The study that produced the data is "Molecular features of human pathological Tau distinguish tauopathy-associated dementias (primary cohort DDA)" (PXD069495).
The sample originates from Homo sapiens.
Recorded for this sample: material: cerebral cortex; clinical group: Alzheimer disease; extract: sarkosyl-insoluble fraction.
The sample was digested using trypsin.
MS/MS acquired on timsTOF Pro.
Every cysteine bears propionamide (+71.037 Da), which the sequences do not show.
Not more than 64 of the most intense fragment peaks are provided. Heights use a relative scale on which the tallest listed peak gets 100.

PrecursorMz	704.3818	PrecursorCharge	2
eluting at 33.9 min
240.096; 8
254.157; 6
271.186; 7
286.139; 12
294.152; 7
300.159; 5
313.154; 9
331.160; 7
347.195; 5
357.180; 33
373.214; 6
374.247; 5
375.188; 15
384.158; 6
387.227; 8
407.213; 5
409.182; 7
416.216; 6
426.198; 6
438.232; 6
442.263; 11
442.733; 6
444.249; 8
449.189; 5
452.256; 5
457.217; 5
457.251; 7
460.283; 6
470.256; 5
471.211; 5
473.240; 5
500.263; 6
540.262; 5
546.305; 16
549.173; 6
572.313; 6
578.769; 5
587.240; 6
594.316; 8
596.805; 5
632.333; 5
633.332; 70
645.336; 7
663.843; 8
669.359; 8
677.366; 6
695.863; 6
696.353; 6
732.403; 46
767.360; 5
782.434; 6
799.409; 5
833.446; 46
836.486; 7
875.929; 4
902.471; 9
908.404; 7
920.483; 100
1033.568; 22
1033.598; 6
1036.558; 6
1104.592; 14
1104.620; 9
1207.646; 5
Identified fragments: 546.31 [y5], 633.33 [y6], 732.40 [y7], 833.45 [y8], 920.48 [y9], 1033.57 [y10], 1104.59 [y11], 375.19 [b4], 902.47 [y9-H2O], 594.32 [y12-H2O++], 645.34 [y13-NH3++], 286.14 [b3-H2O], 357.18 [b4-H2O], 470.26 [b5-H2O], 347.20 [a4], 695.86 [prec-NH3++], 331.16 [internal-VSSG], 387.23 [internal-TTAL]
Peptide: TTTALSTVSSGVQR
Estimated confidence: 99%
Not ruled out: none
PTMs: none; Matched intensity: 60%; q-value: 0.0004; Precursor neutral mass: 1406.749 Da; Specificity: one end was not made by the enzyme; Order taken from the database: S10-R14